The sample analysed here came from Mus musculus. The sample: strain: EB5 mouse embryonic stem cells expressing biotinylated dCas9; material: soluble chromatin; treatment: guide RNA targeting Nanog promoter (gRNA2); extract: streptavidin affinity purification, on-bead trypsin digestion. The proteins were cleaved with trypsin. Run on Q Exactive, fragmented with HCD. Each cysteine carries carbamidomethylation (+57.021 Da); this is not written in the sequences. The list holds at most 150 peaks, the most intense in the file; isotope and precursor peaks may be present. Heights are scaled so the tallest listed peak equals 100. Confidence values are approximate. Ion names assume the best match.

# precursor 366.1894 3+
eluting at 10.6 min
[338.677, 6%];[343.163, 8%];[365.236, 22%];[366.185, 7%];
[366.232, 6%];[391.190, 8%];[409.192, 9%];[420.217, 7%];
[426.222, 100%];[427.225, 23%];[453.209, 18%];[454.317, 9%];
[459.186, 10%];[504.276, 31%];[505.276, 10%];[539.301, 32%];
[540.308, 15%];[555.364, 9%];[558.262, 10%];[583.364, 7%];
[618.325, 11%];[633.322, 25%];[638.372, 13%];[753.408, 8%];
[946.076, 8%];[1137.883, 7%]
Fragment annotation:
426.222	y(4)
539.301	y(5) +L
638.372	y(6) +V
753.408	y(7) +D
459.186	b(4)
558.262	b(5) +V
409.192	y(4)-NH3
453.209	b(9)-NH3 2+
343.163	int. QDV
427.225	y(4) isotope
540.308	y(5) isotope
Possible peptides: {"SQQDVLGGHR": 0.90}
PTMs: none | Elemental formula: C44H73N17O16 | Bond coverage: 4 of 9 | Observed mass: 1095.546 Da